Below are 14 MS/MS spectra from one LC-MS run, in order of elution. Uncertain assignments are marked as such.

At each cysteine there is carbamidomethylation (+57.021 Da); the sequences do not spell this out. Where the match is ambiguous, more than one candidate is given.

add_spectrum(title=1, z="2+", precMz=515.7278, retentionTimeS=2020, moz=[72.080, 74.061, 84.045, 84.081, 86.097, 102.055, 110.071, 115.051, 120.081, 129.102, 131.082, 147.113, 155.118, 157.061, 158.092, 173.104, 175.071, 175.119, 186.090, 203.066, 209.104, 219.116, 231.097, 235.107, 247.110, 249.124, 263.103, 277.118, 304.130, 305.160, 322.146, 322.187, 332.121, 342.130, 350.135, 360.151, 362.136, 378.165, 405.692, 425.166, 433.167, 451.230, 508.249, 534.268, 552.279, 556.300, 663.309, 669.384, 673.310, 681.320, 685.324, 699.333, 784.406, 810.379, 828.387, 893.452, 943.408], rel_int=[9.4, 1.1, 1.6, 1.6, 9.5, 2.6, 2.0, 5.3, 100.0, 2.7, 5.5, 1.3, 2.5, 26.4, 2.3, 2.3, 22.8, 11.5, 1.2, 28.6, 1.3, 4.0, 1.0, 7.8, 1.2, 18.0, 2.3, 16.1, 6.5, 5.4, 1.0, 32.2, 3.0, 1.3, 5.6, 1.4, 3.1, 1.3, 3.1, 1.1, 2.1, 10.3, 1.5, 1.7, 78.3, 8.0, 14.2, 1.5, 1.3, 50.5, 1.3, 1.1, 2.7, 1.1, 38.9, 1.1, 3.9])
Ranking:
1) SDFETEFR: 99%
Chemical formula: C45H63N11O17
Precursor error: +0.7 ppm
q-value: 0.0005
Residues the ladder does not order: none
Labelled peaks:
immonium T 74.06
immonium E-H2O 84.05
immonium E 102.06
immonium F 120.08
y1-NH3 158.09
a2 175.07
y1 175.12
b2 203.07
internal ET 231.10
internal DF-CO 235.11
internal FE-CO 249.12
internal DF 263.10
internal FE 277.12
y2-NH3 305.16
y2 322.19
b3-H2O 332.12
b3 350.14
internal FET 378.17
y6-H2O^2 405.69
y3 451.23
y4-H2O 534.27
y4 552.28
y5-H2O 663.31
y5 681.32
y6-H2O 810.38
y6 828.39
y7 943.41

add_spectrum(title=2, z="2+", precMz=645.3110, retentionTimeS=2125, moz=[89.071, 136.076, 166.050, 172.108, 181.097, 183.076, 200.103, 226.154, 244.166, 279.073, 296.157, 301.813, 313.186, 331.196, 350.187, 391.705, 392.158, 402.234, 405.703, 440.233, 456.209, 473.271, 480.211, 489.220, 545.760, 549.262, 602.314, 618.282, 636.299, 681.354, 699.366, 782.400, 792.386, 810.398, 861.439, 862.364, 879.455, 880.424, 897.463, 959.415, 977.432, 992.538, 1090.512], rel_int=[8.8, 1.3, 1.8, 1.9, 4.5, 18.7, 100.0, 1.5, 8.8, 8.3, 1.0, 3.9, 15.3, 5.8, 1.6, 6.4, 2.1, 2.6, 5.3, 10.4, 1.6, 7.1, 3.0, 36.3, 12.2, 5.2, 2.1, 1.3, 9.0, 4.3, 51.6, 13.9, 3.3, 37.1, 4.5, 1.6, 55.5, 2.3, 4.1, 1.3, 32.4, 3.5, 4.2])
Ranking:
1) AQLPT[+79.9663]PEAASPK: 99%
Chemical formula: C53H89N14O21P
Precursor error: +0.8 ppm
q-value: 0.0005
Residues the ladder does not order: A1-Q2, P4-T5, P11-K12
Labelled peaks:
a2 172.11
b2-NH3 183.08
b2 200.10
y2-H2O 226.15
y2 244.17
internal PT[+79.9663] 279.07
b3-NH3 296.16
b3 313.19
y3 331.20
y7^2 350.19
y8-H3PO4^2 391.71
internal LPT[+79.9663] 392.16
y4 402.23
y9-H3PO4^2 440.23
internal PEAAS 456.21
y5 473.27
y9-H2O^2 480.21
y9^2 489.22
y10^2 545.76
y6 602.31
parent-H2O^2 636.30
y7-H2O 681.35
y7 699.37
y8-H3PO4 782.40
b9-H3PO4 861.44
y8-H2O 862.36
y9-H3PO4 879.46
b9 959.42
y9 977.43
y10-H3PO4 992.54
y10 1090.51

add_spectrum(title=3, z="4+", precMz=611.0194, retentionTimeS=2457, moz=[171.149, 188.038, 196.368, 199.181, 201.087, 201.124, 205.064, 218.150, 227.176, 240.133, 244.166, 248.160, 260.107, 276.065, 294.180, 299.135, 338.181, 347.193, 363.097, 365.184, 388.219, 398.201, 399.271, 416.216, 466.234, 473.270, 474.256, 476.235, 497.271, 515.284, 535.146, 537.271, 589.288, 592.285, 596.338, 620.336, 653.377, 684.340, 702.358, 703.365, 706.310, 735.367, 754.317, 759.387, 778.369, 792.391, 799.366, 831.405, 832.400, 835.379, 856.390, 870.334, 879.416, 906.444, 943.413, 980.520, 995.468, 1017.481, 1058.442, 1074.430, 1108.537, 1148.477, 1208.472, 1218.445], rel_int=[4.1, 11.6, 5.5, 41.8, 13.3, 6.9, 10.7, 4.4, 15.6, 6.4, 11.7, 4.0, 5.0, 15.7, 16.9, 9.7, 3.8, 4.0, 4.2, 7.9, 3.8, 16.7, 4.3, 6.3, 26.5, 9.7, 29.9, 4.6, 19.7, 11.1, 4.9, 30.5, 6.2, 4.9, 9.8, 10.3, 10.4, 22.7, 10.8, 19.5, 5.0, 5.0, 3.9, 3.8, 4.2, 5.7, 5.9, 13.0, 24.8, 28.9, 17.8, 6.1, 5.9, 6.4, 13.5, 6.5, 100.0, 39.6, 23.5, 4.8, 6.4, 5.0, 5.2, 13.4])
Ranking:
1) GRQYSWGVAEVEN[+0.9840]EEHCDFK: 25%
Labelled peaks:
y2 294.18
b5 592.29
y5 706.31
y12^2 754.32
b6 778.37
b7 835.38
b18^2 1074.43
y9 1208.47

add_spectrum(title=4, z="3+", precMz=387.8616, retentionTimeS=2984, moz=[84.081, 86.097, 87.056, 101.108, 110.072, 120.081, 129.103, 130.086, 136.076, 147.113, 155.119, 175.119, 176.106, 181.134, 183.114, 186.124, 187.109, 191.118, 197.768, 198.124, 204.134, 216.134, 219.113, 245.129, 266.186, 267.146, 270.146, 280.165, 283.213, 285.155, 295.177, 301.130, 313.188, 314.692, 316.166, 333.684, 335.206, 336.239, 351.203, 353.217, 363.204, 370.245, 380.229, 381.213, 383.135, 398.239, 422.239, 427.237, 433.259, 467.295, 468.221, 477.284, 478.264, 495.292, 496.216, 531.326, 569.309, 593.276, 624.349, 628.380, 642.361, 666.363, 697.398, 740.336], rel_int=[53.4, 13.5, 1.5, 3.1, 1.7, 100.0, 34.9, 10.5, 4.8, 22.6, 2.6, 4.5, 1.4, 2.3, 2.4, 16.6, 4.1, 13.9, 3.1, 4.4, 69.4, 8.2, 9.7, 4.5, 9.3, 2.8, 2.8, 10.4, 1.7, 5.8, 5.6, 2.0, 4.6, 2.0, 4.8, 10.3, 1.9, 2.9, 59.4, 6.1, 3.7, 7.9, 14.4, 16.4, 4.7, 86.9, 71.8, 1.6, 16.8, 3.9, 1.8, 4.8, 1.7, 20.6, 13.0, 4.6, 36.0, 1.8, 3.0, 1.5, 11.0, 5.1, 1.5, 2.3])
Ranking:
1) KSS[+79.9663]LPFAFGK: 70%
2) KS[+79.9663]SLPFAFGK: 30%
These differ only in where the modification sits.
Labelled peaks (best match):
immonium K-NH3 84.08
immonium L/I 86.10
a1 101.11
immonium F 120.08
y1-H2O 129.10
y1-NH3 130.09
y1 147.11
y3^2 176.11
y2-H2O 186.12
y2-NH3 187.11
internal FA-CO 191.12
b2-H2O 198.12
y2 204.13
b2 216.13
internal FA 219.11
internal PF 245.13
y5^2 285.16
internal PFA 316.17
y6^2 333.68
y3 351.20
b3 383.14
b4-H3PO4 398.24
y4 422.24
a4 468.22
b5-H3PO4 495.29
b4 496.22
y5 569.31
b5 593.28
b6-H3PO4 642.36
y6 666.36
b6 740.34

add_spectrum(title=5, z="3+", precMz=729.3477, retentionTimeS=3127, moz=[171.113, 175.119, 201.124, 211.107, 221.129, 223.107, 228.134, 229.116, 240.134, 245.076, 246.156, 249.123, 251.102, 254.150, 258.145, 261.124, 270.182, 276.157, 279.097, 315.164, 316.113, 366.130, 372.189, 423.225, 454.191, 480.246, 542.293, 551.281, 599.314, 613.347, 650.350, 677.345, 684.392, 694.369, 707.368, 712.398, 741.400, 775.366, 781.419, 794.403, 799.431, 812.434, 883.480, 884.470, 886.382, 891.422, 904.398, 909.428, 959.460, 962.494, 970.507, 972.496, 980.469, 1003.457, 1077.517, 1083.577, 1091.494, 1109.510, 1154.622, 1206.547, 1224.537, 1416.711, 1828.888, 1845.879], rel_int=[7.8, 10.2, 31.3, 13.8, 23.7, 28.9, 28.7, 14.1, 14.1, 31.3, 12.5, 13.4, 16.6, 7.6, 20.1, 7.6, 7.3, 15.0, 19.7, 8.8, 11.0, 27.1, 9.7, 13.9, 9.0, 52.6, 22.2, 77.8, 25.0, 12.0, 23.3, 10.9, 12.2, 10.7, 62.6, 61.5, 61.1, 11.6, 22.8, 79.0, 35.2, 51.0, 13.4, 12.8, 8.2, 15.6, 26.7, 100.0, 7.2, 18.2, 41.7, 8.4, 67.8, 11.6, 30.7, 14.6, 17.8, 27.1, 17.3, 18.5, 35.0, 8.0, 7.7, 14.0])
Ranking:
1) KQN[+0.9840]GLGISYDEADSGVAGFEK: 98%
Chemical formula: C94H144N24O36
Precursor error: +1.7 ppm
Residues the ladder does not order: K1-N3, G4-L5, E20-K21
Labelled peaks:
internal GL 171.11
internal IS 201.12
internal SY-CO 223.11
internal GLG 228.13
b2-NH3 240.13
internal DE 245.08
internal SY 251.10
y2-H2O 258.15
y2 276.16
internal YD 279.10
internal SGVA 315.16
internal DEA 316.11
internal SYD 366.13
b3 372.19
y3 423.23
y4 480.25
b5 542.29
y5 551.28
b6 599.31
y6 650.35
y7 707.37
b7 712.40
b8-H2O 781.42
y8 794.40
b8 799.43
y9-H2O 891.42
y9 909.43
b9 962.49
y10 980.47
b10 1077.52
y11-H2O 1091.49
y11 1109.51
y12 1224.54

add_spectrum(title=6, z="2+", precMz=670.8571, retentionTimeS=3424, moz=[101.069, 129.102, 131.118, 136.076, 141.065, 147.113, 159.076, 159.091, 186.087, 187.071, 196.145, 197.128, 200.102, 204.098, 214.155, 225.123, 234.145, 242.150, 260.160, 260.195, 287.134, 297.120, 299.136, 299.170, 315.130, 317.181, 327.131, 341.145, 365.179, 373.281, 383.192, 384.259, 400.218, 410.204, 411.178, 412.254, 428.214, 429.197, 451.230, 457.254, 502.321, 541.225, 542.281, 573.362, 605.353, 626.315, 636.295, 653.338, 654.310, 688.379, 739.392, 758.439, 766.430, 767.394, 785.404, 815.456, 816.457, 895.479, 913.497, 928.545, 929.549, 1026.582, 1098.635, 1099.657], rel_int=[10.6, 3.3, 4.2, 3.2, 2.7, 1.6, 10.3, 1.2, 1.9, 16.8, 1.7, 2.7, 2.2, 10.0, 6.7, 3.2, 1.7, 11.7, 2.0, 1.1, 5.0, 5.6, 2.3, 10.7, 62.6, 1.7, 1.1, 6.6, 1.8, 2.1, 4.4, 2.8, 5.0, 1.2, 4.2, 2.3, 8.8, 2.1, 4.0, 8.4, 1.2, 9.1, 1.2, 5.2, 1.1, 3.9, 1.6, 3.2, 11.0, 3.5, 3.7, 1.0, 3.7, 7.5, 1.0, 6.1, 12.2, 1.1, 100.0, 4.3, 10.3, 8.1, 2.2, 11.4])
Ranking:
1) N[+0.9840]AQIPQDAELLK: 98%
Chemical formula: C58H97N15O21
Precursor error: +1.0 ppm
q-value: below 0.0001
Residues the ladder does not order: N1-A2, P5-D7
Labelled peaks:
immonium Q 101.07
y1-H2O 129.10
y1 147.11
a2 159.08
b2 187.07
internal AQ 200.10
internal QI-CO 214.16
internal QI 242.15
y2 260.20
a3 287.13
b3-H2O 297.12
b3 315.13
internal PQD 341.15
y3 373.28
a4 400.22
b4-H2O 410.20
b4 428.21
internal DAEL 429.20
y8^2 457.25
y4 502.32
internal PQDAE 541.23
y5 573.36
b6-NH3 636.30
internal PQDAEL 654.31
y8-H2O 895.48
y8 913.50
y9 1026.58

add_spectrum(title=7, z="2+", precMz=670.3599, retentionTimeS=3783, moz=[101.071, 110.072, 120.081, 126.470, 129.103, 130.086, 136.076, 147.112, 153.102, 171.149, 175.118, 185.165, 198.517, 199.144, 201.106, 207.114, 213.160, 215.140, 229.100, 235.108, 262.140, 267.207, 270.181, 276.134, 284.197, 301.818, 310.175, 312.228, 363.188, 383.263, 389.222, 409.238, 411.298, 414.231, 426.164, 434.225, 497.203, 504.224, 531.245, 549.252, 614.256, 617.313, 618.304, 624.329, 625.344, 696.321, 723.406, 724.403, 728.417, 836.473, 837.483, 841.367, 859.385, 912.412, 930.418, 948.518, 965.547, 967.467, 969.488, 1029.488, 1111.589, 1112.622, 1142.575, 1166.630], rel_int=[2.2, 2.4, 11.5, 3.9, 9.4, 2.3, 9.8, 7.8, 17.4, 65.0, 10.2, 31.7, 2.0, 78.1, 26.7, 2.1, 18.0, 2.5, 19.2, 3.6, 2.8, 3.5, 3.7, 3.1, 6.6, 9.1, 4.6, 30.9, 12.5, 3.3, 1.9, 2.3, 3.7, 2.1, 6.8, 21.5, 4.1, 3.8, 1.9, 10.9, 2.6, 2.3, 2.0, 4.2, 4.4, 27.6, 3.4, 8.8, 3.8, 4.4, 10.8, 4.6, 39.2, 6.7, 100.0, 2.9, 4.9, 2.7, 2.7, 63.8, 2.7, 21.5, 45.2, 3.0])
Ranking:
1) PMFQLVSQVYK: 75%
Labelled peaks:
immonium Q 101.07
immonium F 120.08
y1-H2O 129.10
y1-NH3 130.09
immonium Y 136.08
y1 147.11
a2 201.11
b2 229.10
y2 310.18
y3 409.24
b4 504.22
b5 617.31
y5 624.33
y6 723.41
y7 836.47

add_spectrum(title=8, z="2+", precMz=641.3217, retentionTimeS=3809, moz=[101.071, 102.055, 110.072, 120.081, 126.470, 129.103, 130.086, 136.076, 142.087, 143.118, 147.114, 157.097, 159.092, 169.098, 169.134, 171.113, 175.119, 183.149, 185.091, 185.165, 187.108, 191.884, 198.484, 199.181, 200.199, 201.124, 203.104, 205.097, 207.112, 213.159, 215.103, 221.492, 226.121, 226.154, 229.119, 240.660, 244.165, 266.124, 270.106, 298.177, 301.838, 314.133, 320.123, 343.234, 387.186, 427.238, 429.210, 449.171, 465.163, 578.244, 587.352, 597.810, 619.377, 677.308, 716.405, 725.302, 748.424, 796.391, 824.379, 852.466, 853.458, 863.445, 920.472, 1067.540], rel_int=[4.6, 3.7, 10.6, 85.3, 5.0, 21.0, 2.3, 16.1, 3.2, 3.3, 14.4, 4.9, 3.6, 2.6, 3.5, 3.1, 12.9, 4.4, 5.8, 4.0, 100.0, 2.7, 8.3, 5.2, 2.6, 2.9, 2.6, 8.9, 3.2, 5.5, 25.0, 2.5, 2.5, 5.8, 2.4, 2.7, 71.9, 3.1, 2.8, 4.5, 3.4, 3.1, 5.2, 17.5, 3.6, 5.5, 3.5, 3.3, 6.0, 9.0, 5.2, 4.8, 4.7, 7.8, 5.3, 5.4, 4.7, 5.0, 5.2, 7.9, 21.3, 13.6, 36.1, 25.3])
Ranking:
1) DVFGDEYIVPK: 99%
Chemical formula: C60H88N12O19
Precursor error: -0.0 ppm
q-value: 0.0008
Residues the ladder does not order: D1-V2, Y7-I8
Labelled peaks:
immonium E 102.06
immonium F 120.08
y1-H2O 129.10
y1-NH3 130.09
immonium Y 136.08
y1 147.11
internal IV-CO 185.17
a2 187.11
internal FG 205.10
internal IV 213.16
b2 215.10
y2-H2O 226.15
y2 244.17
internal FGD 320.12
y3 343.23
internal GDEY 465.16
y5 619.38
y6 748.42
y7 863.45
y8 920.47
y9 1067.54

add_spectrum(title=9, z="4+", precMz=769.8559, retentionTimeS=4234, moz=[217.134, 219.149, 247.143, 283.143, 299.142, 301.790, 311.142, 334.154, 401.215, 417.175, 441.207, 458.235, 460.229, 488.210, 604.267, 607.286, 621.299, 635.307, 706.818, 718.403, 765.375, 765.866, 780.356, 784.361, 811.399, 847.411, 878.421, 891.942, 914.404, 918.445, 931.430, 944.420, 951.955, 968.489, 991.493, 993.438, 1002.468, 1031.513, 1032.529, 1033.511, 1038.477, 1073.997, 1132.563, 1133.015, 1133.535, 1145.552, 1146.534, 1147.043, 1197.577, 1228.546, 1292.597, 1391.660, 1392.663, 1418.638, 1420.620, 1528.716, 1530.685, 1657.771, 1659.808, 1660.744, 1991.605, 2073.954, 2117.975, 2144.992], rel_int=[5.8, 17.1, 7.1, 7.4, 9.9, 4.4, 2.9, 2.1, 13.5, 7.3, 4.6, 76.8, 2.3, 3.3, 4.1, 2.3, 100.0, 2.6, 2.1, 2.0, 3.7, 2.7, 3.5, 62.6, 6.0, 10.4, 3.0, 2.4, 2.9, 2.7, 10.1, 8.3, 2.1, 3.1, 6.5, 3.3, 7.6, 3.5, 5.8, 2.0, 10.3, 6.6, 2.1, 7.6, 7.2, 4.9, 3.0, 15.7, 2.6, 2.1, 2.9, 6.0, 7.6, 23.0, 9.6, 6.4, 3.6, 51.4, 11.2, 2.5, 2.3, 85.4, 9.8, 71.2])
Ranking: no confident match

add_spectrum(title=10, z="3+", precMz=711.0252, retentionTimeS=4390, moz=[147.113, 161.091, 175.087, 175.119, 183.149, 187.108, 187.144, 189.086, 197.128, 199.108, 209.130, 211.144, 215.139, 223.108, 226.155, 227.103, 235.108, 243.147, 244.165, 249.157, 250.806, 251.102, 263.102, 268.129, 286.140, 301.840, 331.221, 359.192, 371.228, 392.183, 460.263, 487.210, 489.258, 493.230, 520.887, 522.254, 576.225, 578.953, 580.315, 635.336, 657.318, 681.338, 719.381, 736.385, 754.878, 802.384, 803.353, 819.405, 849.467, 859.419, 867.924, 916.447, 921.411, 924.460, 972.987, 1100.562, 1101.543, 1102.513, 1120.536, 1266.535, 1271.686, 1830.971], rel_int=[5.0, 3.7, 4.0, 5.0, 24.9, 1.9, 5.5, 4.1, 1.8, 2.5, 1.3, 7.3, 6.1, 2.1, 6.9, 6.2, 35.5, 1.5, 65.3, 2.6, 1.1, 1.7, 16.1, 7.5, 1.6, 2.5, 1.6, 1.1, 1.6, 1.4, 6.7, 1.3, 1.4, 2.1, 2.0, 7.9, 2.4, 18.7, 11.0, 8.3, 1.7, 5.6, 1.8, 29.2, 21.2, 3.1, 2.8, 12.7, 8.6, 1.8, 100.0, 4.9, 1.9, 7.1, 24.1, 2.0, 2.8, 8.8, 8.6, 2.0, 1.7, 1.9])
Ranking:
1) DFIDNKEGLSYITIYDPK: 90%
Chemical formula: C98H147N21O32
Precursor error: +0.8 ppm
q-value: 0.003
Residues the ladder does not order: D1-F2, I3-Y11
Labelled peaks:
y1 147.11
y2-H2O 226.16
a2 235.11
y2 244.17
b2 263.10
y3 359.19
internal IYD 392.18
internal DNKE 487.21
internal TIYD 493.23
y4 522.25
y5 635.34
y6 736.39
y7 849.47

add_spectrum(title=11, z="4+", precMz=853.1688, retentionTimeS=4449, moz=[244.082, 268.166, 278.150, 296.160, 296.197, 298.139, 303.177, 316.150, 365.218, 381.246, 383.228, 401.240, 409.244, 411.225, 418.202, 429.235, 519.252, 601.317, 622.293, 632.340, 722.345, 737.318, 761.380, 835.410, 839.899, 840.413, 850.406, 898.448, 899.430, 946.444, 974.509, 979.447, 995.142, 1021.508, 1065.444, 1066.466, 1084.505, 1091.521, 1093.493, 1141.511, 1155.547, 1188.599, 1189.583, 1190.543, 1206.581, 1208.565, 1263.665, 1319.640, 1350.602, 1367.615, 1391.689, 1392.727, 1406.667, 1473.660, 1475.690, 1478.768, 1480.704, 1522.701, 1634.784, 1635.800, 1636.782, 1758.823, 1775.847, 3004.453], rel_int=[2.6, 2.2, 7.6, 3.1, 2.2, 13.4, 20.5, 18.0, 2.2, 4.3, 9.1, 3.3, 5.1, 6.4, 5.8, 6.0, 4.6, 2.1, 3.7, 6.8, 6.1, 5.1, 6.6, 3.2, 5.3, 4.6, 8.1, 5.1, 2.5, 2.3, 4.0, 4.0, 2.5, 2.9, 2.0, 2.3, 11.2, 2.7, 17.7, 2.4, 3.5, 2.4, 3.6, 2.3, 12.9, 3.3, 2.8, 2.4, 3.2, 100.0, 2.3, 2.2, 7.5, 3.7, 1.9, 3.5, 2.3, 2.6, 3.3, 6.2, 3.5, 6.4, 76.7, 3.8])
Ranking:
1) LDSLLNELDHIQQDPPTIPENEHELTN[+0.9840]GAR: 99%
Chemical formula: C145H229N41O54
Precursor error: +0.8 ppm
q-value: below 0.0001
Residues the ladder does not order: L1-S3, L5-I11, Q13-D14, P16-T17, P19-E20, N21-E22, G28-R30
Labelled peaks:
internal PPT-H2O 278.15
internal PPT 296.16
b3-H2O 298.14
y3 303.18
b3 316.15
a4 401.24
internal PPTI 409.24
b4-H2O 411.23
y4 418.20
b4 429.24
y5 519.25
y6 632.34
y7 761.38
y15^2 839.90
y8 898.45
y10 1141.51
y21-NH3^2 1190.54
b11 1263.67
y12-NH3 1350.60
y12 1367.62
b12 1391.69
y13 1480.70
b14 1634.78
b14 13C 1635.80
y16-NH3 1758.82
y16 1775.85

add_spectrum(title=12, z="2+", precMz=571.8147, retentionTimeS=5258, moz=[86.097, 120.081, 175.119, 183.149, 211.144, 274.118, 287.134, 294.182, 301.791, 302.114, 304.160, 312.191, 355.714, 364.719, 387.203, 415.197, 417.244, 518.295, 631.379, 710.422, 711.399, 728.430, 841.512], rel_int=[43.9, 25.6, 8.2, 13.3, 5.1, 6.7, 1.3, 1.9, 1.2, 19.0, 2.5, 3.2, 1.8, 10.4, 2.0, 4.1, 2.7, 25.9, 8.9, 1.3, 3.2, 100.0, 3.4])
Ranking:
1) GN[-17.0265]FLPITIER: 70%
Labelled peaks:
immonium L/I 86.10
immonium F 120.08
y1 175.12
internal LP-CO 183.15
internal LP 211.14
a3 274.12
y2-NH3 287.13
internal PIT-H2O 294.18
b3 302.11
y2 304.16
internal PIT 312.19
y6-H2O^2 355.71
y6^2 364.72
a4 387.20
b4 415.20
y3 417.24
y4 518.30
y5 631.38
y6-H2O 710.42
y6-NH3 711.40
y6 728.43
y7 841.51

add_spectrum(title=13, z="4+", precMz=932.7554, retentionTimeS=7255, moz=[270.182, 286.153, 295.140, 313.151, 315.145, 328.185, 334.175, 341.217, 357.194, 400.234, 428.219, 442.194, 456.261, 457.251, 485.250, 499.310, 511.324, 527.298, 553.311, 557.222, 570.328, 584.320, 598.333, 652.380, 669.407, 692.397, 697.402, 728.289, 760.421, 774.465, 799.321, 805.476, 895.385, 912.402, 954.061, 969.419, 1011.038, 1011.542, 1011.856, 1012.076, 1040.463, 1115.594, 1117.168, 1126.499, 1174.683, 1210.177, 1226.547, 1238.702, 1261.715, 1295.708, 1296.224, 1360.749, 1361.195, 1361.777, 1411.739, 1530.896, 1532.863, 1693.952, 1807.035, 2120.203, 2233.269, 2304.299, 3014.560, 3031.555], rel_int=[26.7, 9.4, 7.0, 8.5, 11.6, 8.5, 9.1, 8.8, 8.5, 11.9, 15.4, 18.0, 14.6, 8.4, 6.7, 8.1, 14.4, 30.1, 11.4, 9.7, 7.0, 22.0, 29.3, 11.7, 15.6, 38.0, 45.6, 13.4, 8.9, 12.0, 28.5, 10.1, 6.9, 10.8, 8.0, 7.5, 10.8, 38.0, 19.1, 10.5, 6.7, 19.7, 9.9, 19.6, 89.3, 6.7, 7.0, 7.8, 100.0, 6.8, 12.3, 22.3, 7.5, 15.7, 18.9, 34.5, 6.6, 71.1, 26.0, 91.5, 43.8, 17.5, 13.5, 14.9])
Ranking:
1) AVVWAGLPSQENGN[+0.9840]ALVDVLYGLVSPSGKLPYTIAK: 70%
2) AVVWAGLPSQEN[+0.9840]GNALVDVLYGLVSPSGKLPYTIAK: 20%
These differ only in where the modification sits.
Labelled peaks (best match):
b3 270.18
internal VW 286.15
internal PSQ-H2O 295.14
internal PSQ 313.15
internal WAG 315.15
internal LVD 328.19
internal LYG 334.18
internal VWA 357.19
internal PSQE 442.19
b4 456.26
b5 527.30
b6 584.32
a7 669.41
y6 692.40
b7 697.40
y7 805.48
y11 1174.68
y23^2 1210.18
y24^2 1238.70
y12 1261.72
y25^2 1295.71
y15 1530.90
y16 1693.95
y17 1807.04
y20 2120.20
y21 2233.27
y22 2304.30
y29-NH3 3014.56

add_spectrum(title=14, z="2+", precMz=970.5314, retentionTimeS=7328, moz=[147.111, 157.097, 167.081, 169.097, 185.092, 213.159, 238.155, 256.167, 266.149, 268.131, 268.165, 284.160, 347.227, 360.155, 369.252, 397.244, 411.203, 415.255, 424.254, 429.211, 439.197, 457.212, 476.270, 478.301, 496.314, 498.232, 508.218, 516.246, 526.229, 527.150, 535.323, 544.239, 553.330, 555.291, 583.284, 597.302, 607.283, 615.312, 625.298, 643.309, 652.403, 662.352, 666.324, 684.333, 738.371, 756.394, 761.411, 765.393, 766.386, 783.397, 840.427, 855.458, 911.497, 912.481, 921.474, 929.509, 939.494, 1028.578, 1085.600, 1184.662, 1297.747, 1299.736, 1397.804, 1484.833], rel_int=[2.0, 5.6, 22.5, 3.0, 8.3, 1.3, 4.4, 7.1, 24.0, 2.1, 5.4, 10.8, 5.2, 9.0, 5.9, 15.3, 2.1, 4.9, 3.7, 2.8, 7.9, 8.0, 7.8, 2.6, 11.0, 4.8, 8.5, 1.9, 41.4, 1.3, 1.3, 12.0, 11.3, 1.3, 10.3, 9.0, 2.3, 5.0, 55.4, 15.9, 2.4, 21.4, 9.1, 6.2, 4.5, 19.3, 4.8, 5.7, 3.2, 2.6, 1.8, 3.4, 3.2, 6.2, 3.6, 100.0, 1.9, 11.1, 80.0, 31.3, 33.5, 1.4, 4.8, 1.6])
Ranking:
1) [-18.0106]-EFTPSVLVGVPAVWETVK: 75%
Labelled peaks:
y1 147.11
internal VG 157.10
internal PS-H2O 167.08
internal PA 169.10
internal PS 185.09
internal VL 213.16
internal VGV 256.17
internal PSV-H2O 266.15
internal VPA 268.17
internal PSV 284.16
y3 347.23
b3 360.16
internal VLVG 369.25
internal PSVL 397.24
a4 429.21
b4-H2O 439.20
b4 457.21
y4 476.27
internal PSVLV 496.31
a5 516.25
b5-H2O 526.23
b5 544.24
internal PSVLVG 553.33
internal PAVWE 583.28
a6 615.31
b6-H2O 625.30
b6 643.31
y5 662.35
internal PAVWET 684.33
b7-H2O 738.37
b7 756.39
y6 761.41
b8 855.46
y8-H2O 911.50
b9 912.48
y8 929.51
y9 1028.58
y10 1085.60
y11 1184.66
y12 1297.75

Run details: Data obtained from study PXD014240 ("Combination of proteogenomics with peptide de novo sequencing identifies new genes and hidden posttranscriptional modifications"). In terms of species, the sample is from Sordaria macrospora. Sample details: strain: R19027 (wild type); genotype: wild type; genome: PRJNA391581; material: mycelium; time: 7 days; medium: BMM liquid medium; method: trypsin digestion, pH 8. The protease here was trypsin.